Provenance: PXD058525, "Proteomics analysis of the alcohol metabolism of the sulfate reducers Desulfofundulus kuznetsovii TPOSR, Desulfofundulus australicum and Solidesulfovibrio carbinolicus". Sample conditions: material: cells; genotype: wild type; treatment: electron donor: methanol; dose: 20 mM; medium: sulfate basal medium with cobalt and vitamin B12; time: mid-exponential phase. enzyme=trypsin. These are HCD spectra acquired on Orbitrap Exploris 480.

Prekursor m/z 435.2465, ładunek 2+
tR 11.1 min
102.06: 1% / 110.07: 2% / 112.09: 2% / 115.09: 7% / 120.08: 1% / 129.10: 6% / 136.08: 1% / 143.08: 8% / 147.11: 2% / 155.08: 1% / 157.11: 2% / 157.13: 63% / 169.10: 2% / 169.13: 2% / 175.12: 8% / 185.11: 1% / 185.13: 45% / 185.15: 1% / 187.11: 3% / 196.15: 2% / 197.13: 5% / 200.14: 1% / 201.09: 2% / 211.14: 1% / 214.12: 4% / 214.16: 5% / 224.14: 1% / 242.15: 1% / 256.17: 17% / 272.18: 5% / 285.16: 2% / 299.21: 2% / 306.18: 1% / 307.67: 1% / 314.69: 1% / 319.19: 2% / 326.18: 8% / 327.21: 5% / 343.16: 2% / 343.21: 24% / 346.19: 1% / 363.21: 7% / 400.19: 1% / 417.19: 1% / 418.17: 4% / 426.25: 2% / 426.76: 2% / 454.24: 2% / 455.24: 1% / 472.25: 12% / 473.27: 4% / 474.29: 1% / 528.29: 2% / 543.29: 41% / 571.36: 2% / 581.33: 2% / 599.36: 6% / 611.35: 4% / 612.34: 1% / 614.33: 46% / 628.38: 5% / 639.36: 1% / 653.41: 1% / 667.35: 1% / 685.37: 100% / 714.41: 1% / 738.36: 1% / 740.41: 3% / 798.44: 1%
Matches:
1. ALAAAEPAR, probability 99%
Modifications: none
Chemical formula: C37H64N12O12
Mass error: +2.0 ppm
Matched intensity: 80%
Source protein: Thymidylate kinase (tmk, A0A4P6HQ21)
Location: 176-184
Observed mass: 868.478 Da
Stretches of unproven order: P7-A8
Marked peaks:
685.37  y7
157.13  a2
614.33  y6
185.13  b2
543.29  y5
343.21  y3
256.17  b3
472.25  y4
326.18  y3-17
143.08  internal-AA
175.12  y1
115.09  internal-AA-28
327.21  b4
214.12  internal-AAA
157.11  y1-18
454.24  y4-18
169.10  internal-PA
201.09  internal-AE
299.21  a4
112.09  imm(R-17)
667.35  y7-18
102.06  imm(E)
798.44  y8
307.67  y6^2